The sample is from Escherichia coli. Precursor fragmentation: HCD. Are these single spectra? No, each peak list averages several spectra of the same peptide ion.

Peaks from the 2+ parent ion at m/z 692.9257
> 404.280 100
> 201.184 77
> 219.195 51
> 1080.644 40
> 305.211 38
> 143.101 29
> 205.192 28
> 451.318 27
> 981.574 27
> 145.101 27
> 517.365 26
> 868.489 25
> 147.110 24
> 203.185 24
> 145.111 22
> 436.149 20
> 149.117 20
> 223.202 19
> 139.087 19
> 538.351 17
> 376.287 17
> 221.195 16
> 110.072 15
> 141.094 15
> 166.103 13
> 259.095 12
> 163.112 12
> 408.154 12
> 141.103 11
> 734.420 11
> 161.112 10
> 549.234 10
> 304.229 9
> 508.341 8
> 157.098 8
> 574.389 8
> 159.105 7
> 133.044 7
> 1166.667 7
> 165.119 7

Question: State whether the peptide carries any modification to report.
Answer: Yes. Reportable: an iTRAQ 8-plex tag on the N-terminus, carbamidomethylation on C4 and an iTRAQ 8-plex tag on K7.

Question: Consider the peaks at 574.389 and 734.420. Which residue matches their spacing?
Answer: gap=160.031; residue=cysteine (C) with carbamidomethylation; residue mass=160.031

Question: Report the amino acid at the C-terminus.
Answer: Lysine [K].

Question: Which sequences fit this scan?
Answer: (+304.21)-VIGC(+57.02)LSK(+304.21) (prob. 99%)

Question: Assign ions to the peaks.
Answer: 133.044 [C(cam) immonium], 305.211 [intact tag], 376.287 [a1], 404.280 [b1], 451.318 [y1], 517.365 [b2], 538.351 [y2], 574.389 [b3], 734.420 [b4], 868.489 [y5], 981.574 [y6]

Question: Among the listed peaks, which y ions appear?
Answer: y1, y2, y5 and y6.

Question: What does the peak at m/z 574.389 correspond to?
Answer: What appears at m/z 574.389 is b3, namely the first 3 residues (VIG), charge 1+.

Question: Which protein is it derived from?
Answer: Formate dehydrogenase-O major subunit (fdoG, P32176), residues 569 to 575.

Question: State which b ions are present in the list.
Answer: b1, b2, b3 and b4.